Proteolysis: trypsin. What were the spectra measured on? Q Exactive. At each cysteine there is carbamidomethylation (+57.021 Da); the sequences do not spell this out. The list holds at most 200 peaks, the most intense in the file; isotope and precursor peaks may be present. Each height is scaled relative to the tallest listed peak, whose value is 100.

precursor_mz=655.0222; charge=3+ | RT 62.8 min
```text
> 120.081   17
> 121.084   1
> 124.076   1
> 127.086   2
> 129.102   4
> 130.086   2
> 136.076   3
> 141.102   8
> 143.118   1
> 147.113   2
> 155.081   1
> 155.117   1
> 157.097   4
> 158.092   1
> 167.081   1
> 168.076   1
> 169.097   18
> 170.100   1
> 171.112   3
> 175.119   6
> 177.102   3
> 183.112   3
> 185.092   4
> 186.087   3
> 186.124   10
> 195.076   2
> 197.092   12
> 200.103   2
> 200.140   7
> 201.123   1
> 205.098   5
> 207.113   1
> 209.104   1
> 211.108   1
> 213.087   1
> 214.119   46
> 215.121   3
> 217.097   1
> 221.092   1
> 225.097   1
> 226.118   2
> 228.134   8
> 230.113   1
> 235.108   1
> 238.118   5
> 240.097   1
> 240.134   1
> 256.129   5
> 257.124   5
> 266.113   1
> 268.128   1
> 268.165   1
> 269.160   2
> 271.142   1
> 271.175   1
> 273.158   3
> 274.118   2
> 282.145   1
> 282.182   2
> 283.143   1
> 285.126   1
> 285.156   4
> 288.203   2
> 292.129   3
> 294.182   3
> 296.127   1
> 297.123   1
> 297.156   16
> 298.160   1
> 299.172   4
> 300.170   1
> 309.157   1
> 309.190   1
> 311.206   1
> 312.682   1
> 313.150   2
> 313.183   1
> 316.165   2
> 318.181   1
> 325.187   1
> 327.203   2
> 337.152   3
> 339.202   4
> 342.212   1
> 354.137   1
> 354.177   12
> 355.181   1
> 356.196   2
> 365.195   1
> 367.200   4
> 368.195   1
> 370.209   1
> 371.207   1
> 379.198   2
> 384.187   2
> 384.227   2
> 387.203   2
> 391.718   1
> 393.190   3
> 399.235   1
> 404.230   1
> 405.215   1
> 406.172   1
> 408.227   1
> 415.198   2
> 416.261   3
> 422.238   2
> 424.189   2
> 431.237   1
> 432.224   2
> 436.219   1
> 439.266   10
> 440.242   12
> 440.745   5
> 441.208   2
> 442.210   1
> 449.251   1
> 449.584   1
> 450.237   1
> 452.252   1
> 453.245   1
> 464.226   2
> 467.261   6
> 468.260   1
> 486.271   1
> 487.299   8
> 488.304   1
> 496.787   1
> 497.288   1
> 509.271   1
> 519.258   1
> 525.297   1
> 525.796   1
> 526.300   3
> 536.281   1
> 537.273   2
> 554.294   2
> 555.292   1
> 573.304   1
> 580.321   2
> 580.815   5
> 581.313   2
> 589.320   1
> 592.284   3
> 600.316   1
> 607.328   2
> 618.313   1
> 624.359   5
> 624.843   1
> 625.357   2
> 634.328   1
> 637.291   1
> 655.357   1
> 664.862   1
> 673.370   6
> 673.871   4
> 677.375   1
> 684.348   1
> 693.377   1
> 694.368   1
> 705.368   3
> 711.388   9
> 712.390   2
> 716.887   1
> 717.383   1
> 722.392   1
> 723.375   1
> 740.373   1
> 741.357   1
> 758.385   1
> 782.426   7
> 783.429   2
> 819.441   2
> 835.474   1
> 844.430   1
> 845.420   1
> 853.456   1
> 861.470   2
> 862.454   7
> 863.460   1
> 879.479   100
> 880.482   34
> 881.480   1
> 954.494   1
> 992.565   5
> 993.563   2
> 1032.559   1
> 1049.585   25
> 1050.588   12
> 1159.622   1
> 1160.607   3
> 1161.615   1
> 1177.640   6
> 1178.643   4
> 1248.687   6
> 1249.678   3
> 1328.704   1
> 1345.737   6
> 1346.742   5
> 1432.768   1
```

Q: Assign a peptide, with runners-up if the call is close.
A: VNLGFSPAQGLPASHAQLR
Reliability: very strong
Also possible: none

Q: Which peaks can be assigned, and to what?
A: 175.119 -> y1, 288.203 -> y2, 416.261 -> y3, 487.299 -> y4, 624.359 -> y5, 312.682 -> y5 2+, 711.388 -> y6, 356.196 -> y6 2+, 782.426 -> y7, 391.718 -> y7 2+, 879.479 -> y8, 440.242 -> y8 2+, 992.565 -> y9, 496.787 -> y9 2+, 1049.585 -> y10, 525.297 -> y10 2+, 1177.640 -> y11, 589.320 -> y11 2+, 1248.687 -> y12, 624.843 -> y12 2+, 1345.737 -> y13, 673.370 -> y13 2+, 1432.768 -> y14, 716.887 -> y14 2+, 214.119 -> b2, 327.203 -> b3, 384.227 -> b4, 158.092 -> y1-NH3, 271.175 -> y2-NH3, 399.235 -> y3-NH3, 607.328 -> y5-NH3, 693.377 -> y6-H2O, 694.368 -> y6-NH3, 861.470 -> y8-H2O, 862.454 -> y8-NH3, 431.237 -> y8-H2O 2+, 1032.559 -> y10-NH3, 1159.622 -> y11-H2O, 1160.607 -> y11-NH3, 580.321 -> y11-H2O 2+, 580.815 -> y11-NH3 2+, 1328.704 -> y13-NH3, 664.862 -> y13-NH3 2+, 197.092 -> b2-NH3, 309.190 -> b3-H2O, 367.200 -> b4-NH3, 600.316 -> b6-H2O, 186.124 -> a2, 141.102 -> internal PA-CO, 143.118 -> internal LG-CO, 157.097 -> internal SP-CO, 167.081 -> internal SP-H2O, 169.097 -> internal PA, 171.112 -> internal LG, 177.102 -> internal GF-CO, 185.092 -> internal SP, 186.087 -> internal QG, 200.103 -> internal AQ, 200.140 -> internal NL-CO, 205.098 -> internal GF, 207.113 -> internal FS-CO, 209.104 -> internal HA, 217.097 -> internal FS-H2O, 225.097 -> internal SH, 228.134 -> internal NL, 235.108 -> internal FS, 238.118 -> internal SPA-H2O, 256.129 -> internal SPA, 257.124 -> internal AQG, 268.165 -> internal GLP, 274.118 -> internal GFS-H2O, 282.182 -> internal LPA, 285.156 -> internal NLG, 292.129 -> internal GFS, 297.156 -> internal PAQ, 299.172 -> internal QGL, 318.181 -> internal LGF, 339.202 -> internal GLPA, 354.177 -> internal PAQG, 370.209 -> internal AQGL, 384.187 -> internal SPAQ, 393.190 -> internal PASH, 405.215 -> internal LGFS, 432.224 -> internal NLGF, 464.226 -> internal PASHA, 467.261 -> internal PAQGL, 592.284 -> internal PASHAQ, 120.081 -> Imm-F, 121.084 -> Imm-F iso1, 170.100 -> internal PA iso1, 215.121 -> b2 iso1, 298.160 -> internal PAQ iso1, 313.183 -> y5 2+ iso1, 355.181 -> internal PAQG iso1, 440.745 -> y8 2+ iso1, 468.260 -> internal PAQGL iso1, 488.304 -> y4 iso1, 497.288 -> y9 2+ iso1, 525.796 -> y10 2+ iso1, 581.313 -> y11-NH3 2+ iso1, 625.357 -> y5 iso1, 673.871 -> y13 2+ iso1, 712.390 -> y6 iso1, 717.383 -> y14 2+ iso1, 783.429 -> y7 iso1, 863.460 -> y8-NH3 iso1, 880.482 -> y8 iso1, 881.480 -> y8 iso2, 993.563 -> y9 iso1, 1050.588 -> y10 iso1, 1161.615 -> y11-NH3 iso1, 1178.643 -> y11 iso1, 1346.742 -> y13 iso1

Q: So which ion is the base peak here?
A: m/z 879.479 = y8; the last 8 residues (PASHAQLR), charge 1+.

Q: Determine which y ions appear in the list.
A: y1, y2, y3, y4, y5, y6, y7, y8, y9, y10, y11, y12, y13 and y14.

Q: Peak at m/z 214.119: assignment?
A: At m/z 214.119 the ion is b2, which denotes the first 2 residues (VN), charge 1+.

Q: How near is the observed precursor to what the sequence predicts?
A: theoretical_mz=655.0218; error=+0.6 ppm.